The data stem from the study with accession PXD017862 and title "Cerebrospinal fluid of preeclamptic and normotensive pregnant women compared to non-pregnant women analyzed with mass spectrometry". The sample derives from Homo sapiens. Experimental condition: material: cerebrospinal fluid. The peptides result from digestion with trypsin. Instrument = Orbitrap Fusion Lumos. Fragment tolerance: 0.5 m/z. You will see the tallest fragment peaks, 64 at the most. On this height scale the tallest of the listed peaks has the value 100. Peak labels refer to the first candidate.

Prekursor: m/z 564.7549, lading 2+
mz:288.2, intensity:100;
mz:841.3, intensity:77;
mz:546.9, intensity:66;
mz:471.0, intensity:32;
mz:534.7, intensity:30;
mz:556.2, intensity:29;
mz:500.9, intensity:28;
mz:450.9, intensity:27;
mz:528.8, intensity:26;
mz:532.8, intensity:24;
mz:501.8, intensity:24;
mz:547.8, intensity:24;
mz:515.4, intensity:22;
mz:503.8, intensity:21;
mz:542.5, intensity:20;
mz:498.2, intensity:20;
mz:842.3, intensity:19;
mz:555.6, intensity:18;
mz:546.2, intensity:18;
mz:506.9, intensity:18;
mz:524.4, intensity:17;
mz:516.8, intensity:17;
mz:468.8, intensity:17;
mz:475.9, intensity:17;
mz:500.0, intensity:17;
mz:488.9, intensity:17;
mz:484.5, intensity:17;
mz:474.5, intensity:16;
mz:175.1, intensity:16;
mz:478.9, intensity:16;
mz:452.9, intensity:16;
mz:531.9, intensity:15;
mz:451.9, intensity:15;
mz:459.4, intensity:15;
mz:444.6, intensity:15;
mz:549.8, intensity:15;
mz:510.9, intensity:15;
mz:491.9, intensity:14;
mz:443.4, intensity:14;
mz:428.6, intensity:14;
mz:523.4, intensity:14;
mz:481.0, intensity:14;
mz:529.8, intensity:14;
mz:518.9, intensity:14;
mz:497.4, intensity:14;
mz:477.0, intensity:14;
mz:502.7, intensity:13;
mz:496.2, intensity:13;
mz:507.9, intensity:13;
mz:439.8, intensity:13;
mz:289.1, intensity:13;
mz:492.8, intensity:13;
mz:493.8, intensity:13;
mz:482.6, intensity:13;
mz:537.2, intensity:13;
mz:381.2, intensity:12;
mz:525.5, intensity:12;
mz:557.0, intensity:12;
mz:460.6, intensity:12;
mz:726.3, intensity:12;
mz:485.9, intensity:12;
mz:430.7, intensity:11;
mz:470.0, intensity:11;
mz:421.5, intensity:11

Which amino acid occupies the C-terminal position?
Residue: arginine (R).

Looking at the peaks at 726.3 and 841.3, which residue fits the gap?
Difference 115.0, in line with aspartate (D) (residue mass 115.0).

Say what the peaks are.
175.1 -> y1 +R; 288.2 -> y2 +I; 443.4 -> y7²⁺; 381.2 -> b3 +SRH; 496.2 -> b4 +D; 726.3 -> b6 +DD; 841.3 -> b7 +D; 842.3 -> b7 13C

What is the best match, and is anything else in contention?
SRHDDDDIR 95%

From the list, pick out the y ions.
y1, y2 and y7.

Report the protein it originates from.
C-type mannose receptor 2 (MRC2, Q9UBG0), residues 775 to 783.